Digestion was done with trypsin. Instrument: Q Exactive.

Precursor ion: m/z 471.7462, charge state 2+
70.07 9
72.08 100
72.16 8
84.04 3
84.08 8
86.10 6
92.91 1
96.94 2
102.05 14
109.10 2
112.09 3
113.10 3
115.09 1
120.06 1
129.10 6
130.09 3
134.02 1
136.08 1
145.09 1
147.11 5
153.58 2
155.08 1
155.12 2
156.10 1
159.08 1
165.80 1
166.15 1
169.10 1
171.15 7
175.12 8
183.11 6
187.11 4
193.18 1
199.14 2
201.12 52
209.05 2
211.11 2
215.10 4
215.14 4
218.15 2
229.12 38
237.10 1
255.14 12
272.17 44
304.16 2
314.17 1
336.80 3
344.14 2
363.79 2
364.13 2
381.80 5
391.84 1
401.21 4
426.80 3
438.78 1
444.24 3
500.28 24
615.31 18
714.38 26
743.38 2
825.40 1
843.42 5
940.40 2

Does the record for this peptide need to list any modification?
The answer is no.

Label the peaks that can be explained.
175.12 is y1, 272.17 is y2, 401.21 is y3, 500.28 is y4, 615.31 is y5, 714.38 is y6, 843.42 is y7, 229.12 is b2, 255.14 is y2-NH3, 211.11 is b2-H2O, 201.12 is a2, 187.11 is internal-VD-CO, 215.10 is internal-VD, 314.17 is internal-VDV, 344.14 is internal-EVD, 70.07 is immonium P, 72.08 is immonium V, 84.04 is immonium E-H2O, 102.05 is immonium E, 112.09 is immonium R-NH3

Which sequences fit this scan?
VEVDVEPR [very high]